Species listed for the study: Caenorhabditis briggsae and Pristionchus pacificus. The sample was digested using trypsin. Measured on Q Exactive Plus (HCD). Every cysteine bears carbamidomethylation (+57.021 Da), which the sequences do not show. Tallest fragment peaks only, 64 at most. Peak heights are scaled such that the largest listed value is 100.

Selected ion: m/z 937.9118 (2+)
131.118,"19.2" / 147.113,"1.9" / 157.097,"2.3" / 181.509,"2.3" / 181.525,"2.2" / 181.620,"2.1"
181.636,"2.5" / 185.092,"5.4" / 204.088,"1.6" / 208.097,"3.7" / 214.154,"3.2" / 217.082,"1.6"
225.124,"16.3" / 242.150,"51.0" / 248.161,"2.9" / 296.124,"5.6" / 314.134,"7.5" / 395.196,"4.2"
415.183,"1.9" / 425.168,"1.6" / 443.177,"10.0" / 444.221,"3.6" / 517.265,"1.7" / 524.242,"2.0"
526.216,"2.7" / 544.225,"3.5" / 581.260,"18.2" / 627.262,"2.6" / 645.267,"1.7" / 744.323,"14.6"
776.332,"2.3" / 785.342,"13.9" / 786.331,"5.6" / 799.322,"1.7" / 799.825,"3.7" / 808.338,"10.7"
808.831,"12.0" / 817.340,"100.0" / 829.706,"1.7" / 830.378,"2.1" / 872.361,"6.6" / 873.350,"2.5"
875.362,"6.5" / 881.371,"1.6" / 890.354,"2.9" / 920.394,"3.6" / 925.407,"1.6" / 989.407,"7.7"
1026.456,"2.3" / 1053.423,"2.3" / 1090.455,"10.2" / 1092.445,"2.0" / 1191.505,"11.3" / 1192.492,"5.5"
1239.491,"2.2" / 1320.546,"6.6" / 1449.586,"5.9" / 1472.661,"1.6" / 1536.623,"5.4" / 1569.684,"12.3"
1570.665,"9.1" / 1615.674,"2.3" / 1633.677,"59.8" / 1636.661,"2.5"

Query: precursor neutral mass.
(m/z − 1.00728) × 2 = 1873.809 Da.

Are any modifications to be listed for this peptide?
Reportable modification: yes; oxidation on M14.

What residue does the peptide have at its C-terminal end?
Lysine [K].

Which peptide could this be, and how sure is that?
IQPSEETTNMYGEM[+15.9949]TK
Conf.: very high

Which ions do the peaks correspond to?
y14++ at 817.340, y14 at 1633.677, b2 at 242.150, y5 at 581.260, b2-NH3 at 225.124, y6 at 744.323, y14-CH4SO++ at 785.342, y14-CH4SO at 1569.684, y14-NH3++ at 808.831, y10 at 1191.505, y14-H2O++ at 808.338, y9 at 1090.455, PSEE internal at 443.177, y8 at 989.407, PSE internal at 314.134, y11 at 1320.546, y15-H2O++ at 872.361, y7 at 875.362, y12 at 1449.586, PSE-H2O internal at 296.124, y13 at 1536.623, PS internal at 185.092, y3 at 395.196, PSEET internal at 544.225, a2 at 214.154, y2 at 248.161, y14-H2O at 1615.674, y9-CH4SO at 1026.456, PS-CO internal at 157.097, y4 at 524.242, y1 at 147.113, y5-CH4SO at 517.265, SE internal at 217.082, y15++ at 881.371, y8-CH4SO at 925.407

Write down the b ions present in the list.
b2.

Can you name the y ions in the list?
y1, y2, y3, y4, y5, y6, y7, y8, y9, y10, y11, y12, y13, y14 and y15.

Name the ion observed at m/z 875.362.
Ion: y7. m/z: 875.362. Corresponds to the last 7 residues (MYGEMTK), charge 1+.